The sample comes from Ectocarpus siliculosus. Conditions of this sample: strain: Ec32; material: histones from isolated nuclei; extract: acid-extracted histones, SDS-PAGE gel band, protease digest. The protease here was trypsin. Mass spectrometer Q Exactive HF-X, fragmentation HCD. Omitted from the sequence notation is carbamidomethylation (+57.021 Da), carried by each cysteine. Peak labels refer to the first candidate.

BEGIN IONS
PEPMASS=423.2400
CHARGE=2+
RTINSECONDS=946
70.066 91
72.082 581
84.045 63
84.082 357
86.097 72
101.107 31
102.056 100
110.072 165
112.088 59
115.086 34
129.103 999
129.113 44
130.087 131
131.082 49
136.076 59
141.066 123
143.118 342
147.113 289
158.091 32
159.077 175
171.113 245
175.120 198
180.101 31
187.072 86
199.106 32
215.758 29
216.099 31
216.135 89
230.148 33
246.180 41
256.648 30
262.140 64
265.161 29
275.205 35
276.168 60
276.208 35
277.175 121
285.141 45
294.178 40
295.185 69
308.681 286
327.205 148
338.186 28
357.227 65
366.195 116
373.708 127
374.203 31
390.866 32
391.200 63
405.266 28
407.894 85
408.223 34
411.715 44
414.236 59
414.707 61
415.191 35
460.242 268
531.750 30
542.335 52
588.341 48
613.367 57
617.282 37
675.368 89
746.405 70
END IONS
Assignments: 262.140 y_2+, 460.242 y_4+, 588.341 y_5+, 675.368 y_6+, 338.186 y_6++, 746.405 y_7+, 373.708 y_7++, 171.113 b_2+, 143.118 a_2+, 230.148 a_3+, 414.236 precursor-H2O++, 327.205 KPT internal, 70.066 imm. P, 72.082 imm. V, 84.082 imm. K-NH3, 101.107 imm. K
Hits: {"VASKPTKD": 0.98}
PTMs: none; Molecular formula: C36H64N10O13; Calculated mass: 844.4654 Da; Error: +0.0 ppm; Measured neutral mass: 844.465 Da; Specificity: one end was not made by the enzyme